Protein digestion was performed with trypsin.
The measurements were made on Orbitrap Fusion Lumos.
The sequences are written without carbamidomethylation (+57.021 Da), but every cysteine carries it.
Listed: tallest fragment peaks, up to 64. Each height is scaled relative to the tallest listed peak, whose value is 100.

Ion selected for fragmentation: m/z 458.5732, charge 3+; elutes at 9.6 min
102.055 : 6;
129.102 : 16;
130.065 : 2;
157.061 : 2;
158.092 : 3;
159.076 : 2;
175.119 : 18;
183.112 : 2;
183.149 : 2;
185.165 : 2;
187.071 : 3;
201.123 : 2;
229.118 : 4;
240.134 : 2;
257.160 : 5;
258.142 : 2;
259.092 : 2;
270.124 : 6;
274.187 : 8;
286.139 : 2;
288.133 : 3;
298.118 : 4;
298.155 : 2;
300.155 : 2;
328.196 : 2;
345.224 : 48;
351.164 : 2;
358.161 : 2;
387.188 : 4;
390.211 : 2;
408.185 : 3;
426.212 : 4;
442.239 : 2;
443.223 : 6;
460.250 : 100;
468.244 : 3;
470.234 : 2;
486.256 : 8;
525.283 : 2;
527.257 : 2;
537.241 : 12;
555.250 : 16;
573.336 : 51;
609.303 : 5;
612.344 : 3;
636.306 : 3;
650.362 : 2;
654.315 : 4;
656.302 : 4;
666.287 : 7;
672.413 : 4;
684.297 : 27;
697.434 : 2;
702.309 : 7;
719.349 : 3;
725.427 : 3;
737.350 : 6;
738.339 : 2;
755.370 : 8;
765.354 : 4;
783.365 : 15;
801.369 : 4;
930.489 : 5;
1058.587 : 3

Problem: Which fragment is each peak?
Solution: 175.119 (y1 +R), 274.187 (y2 +V), 345.224 (y3 +A), 460.250 (y4 +D), 573.336 (y5 +L), 930.489 (y8 +EEV), 1058.587 (y9 +K), 702.309 (b5), 801.369 (b6 +V), 158.092 (y1-17), 257.160 (y2-17), 328.196 (y3-17), 442.239 (y4-18), 443.223 (y4-17), 298.118 (b2-18), 426.212 (b3-18), 555.250 (b4-18), 684.297 (b5-18), 783.365 (b6-18), 102.055 (a1), 288.133 (a2), 159.076 (internal-DA-28), 187.071 (internal-DA), 201.123 (internal-EV-28), 229.118 (internal-EV), 240.134 (internal-KE-18), 258.142 (internal-KE), 259.092 (internal-EE), 286.139 (internal-DAV), 300.155 (internal-LDA), 358.161 (internal-EEV), 387.188 (internal-KEE), 486.256 (internal-KEEV)

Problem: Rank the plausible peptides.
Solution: EWKEEVLDAVR, 0.99